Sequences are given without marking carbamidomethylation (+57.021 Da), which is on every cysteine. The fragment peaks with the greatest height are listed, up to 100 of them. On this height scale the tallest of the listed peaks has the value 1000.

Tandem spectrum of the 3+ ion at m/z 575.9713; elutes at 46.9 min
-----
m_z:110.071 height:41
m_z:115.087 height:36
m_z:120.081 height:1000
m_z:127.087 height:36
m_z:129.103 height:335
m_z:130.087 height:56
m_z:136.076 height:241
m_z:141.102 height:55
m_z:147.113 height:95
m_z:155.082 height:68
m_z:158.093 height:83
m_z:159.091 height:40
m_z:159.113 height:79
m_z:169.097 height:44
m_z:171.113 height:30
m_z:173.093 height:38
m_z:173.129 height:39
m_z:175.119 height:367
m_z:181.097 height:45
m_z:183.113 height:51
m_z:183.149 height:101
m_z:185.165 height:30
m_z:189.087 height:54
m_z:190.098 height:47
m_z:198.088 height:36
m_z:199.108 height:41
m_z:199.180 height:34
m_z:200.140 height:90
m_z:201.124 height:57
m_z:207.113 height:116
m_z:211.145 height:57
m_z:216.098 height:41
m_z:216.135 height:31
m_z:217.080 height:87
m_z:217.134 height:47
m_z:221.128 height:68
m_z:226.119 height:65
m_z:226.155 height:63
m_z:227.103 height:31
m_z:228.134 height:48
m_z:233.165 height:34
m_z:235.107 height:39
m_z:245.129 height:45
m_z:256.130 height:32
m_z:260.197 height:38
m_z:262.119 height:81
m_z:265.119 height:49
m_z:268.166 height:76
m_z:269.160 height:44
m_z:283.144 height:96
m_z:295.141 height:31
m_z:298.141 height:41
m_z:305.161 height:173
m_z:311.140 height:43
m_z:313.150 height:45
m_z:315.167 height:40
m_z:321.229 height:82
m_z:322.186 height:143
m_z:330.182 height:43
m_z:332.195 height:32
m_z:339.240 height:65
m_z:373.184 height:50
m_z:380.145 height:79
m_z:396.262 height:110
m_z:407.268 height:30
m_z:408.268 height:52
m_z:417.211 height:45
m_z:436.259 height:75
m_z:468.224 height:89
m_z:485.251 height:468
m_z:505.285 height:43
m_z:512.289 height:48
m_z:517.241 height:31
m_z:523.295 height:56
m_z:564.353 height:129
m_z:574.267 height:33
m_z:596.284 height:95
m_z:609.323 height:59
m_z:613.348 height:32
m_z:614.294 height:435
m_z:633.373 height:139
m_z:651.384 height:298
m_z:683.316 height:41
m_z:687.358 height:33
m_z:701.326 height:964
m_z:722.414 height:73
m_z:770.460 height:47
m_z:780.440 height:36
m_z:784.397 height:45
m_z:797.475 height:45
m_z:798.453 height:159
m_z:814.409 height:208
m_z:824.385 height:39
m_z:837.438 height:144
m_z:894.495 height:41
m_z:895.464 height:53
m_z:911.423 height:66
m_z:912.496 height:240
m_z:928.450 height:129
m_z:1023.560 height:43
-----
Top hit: KPLGPASFNLSEYFR
Match probability: 99%
Mods: none | Bonds covered: 12 of 14 | Order not fixed by the main ion series: K1-P2, P5-A6
Fragment ions: Imm-F (120.081); int. GP-CO (127.087); Imm-Y (136.076); int. PA-CO (141.102); int. GP (155.082); y1-NH3 (158.093); int. PA (169.097); int. LG (171.113); int. LS-CO (173.129); y1 (175.119); int. LS-H2O (183.113); int. PL-CO (183.149); int. SE-CO (189.087); int. NL-CO (200.140); int. LS (201.124); int. SF-CO (207.113); int. PL (211.145); int. SE (217.080); int. GPA (226.119); b2 (226.155); int. NL (228.134); int. SF (235.107); int. PAS (256.130); int. FN (262.119); int. PLG (268.166); int. YF-CO (283.144); y2-NH3 (305.161); int. YF (311.140); int. GPAS (313.150); int. NLS (315.167); b3-H2O (321.229); y2 (322.186); b3 (339.240); int. SEY (380.145); b4 (396.262); int. PLGPA (436.259); y3-NH3 (468.224); y3 (485.251); int. PASFN (517.241); b6 (564.353); y4-H2O (596.284); y4 (614.294); b7-H2O (633.373); b7 (651.384); y5-H2O (683.316); y5 (701.326); a8 (770.460); b8-H2O (780.440); b8 (798.453); y6 (814.409); b9-NH3 (895.464); y7-NH3 (911.423); b9 (912.496); y7 (928.450)

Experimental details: Experimental condition: run type: standard. The peptide ions were fragmented by HCD. These are synthetic peptides, not a digest.